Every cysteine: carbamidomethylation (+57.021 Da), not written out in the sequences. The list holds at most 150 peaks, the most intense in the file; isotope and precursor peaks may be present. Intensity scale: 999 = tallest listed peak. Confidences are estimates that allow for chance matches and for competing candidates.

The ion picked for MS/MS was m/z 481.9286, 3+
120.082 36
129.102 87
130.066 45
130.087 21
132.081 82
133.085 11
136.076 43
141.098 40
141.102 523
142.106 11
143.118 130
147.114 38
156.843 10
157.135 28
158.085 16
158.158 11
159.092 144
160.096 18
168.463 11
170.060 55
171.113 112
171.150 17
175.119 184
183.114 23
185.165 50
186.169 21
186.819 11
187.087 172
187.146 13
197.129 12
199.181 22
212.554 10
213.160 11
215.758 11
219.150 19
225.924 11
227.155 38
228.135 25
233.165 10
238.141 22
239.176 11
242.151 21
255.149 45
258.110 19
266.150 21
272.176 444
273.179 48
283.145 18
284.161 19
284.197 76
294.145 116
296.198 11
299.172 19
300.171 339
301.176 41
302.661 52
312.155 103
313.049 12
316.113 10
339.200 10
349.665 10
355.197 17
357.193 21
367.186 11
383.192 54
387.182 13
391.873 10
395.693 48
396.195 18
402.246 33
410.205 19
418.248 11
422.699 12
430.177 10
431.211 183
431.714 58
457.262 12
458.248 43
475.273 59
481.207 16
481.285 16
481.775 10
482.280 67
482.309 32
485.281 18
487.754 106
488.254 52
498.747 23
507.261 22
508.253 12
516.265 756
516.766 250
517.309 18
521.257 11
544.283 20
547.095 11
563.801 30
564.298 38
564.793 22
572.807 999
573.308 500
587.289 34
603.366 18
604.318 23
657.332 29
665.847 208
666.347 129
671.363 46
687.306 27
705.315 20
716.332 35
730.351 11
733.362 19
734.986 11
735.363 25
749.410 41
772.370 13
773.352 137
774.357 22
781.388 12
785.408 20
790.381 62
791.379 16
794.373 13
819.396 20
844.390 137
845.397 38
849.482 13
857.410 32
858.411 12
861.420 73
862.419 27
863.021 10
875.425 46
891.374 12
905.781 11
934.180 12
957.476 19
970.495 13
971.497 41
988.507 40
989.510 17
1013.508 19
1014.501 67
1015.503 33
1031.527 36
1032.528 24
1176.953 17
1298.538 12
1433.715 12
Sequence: LWIGLAGEEGSRR
Conf.: 99%
Close rivals: none
Mods: none | Elemental formula: C63H102N20O19 | Mass error: +0.7 ppm | Backbone bonds with an ion: 11 of 12 | Protein match: C-type mannose receptor 2 (MRC2, Q9UBG0) | Protein positions: 1183-1195 | Order not shown by the fragments: S11-R12
Peak assignments: 572.807 (y11++), 516.265 (y10++), 573.308 (y11++ isotope), 272.176 (a2), 300.171 (b2), 516.766 (y10++ isotope), 665.847 (y12++), 175.119 (y1), 431.211 (y8++), 159.092 (W immonium), 773.352 (y7-NH3), 844.390 (y8-NH3), 143.118 (int IG-CO), 666.347 (y12++ isotope), 294.145 (y5-NH3++), 171.113 (int IG), 487.754 (y9++), 284.197 (int IGL), 861.420 (y8), 1014.501 (y10-NH3), 790.381 (y7), 475.273 (y4), 431.714 (y8++ isotope), 302.661 (y5++), 488.254 (y9++ isotope), 273.179 (a2 isotope), 395.693 (y7++), 458.248 (y4-NH3), 301.176 (b2 isotope), 564.298 (y11-NH3++), 845.397 (y8-NH3 isotope), 1031.527 (y10), 716.332 (y6-NH3), 587.289 (y5-NH3), 1015.503 (y10-NH3 isotope), 563.801 (y11-H2O++), 657.332 (y12-NH3++), 862.419 (y8 isotope), 1032.528 (y10 isotope), 604.318 (y5), 507.261 (y10-H2O++), 238.141 (y4++), 774.357 (y7-NH3 isotope), 242.151 (int GLA), 357.193 (int WIG), 733.362 (y6), 1013.508 (y10-H2O), 299.172 (int GLAG), 957.476 (y9-NH3), 258.110 (int AGE), 396.195 (y7++ isotope), 160.096 (W immonium isotope), 791.379 (y7 isotope), 772.370 (y7-H2O), 387.182 (y7-NH3++), 457.262 (y4-H2O), 422.699 (y8-NH3++), 367.186 (y6++), 418.248 (y3), 316.113 (int GEE)

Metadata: Taxonomy: Homo sapiens. Recorded for this sample: clinical group: histologically normal; time: fetal; material: gut; extract: basic reversed-phase peptide fractionation; method: basic reversed-phase fractionation, LTQ Orbitrap Elite; fraction: 02. Fragmented using HCD.